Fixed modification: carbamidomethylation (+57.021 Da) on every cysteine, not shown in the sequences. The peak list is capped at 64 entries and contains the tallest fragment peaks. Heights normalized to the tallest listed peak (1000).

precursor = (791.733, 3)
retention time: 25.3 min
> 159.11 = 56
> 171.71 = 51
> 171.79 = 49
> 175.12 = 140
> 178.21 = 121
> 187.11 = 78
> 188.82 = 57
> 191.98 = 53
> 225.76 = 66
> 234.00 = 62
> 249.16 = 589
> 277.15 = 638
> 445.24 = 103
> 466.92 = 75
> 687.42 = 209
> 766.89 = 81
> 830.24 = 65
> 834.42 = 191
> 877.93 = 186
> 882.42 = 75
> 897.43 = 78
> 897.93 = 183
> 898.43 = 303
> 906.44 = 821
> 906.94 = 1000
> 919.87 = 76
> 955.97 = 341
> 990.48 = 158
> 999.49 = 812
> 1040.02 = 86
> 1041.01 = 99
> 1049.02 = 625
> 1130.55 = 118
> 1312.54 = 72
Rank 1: IYVSVGSGSNNAEHGVDKEVRR
Match confidence: 90%
Modified residues: none | Chemical formula: C99H161N33O35 | Calculated monoisotopic mass: 2372.1833 Da | Explained intensity: 87% | Bonds covered: 9 of 21 | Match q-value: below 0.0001 | Protein: Glucose/sorbosone dehydrogenase-like protein (Fjoh_0422, A5FMV9) | Protein positions: 202-223 | Protein's organism: Flavobacterium johnsoniae
Peaks accounted for:
| m/z | ion |
|---|---|
| 906.94 | y17^2 isotope |
| 906.44 | y17^2 |
| 999.49 | y19^2 |
| 277.15 | b2 |
| 1049.02 | y20^2 |
| 249.16 | a2 |
| 955.97 | y18^2 |
| 898.43 | y17-NH3^2 isotope |
| 687.42 | y5 |
| 834.42 | y15^2 |
| 877.93 | y16^2 |
| 897.93 | y17-NH3^2 |
| 990.48 | y19-H2O^2 |
| 175.12 | y1 |
| 1130.55 | y21^2 |
| 445.24 | b4-H2O |
| 1040.02 | y20-H2O^2 |
| 187.11 | internal-VS |
| 897.43 | y17-H2O^2 |
| 159.11 | internal-VS-CO |

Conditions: The sample was sourced from Flavobacterium johnsoniae UW101. Sample conditions: strain: UW101; extract: SDS-PAGE gel bands, trypsin digest. The proteins had been digested by trypsin. Measured on Orbitrap Fusion Lumos.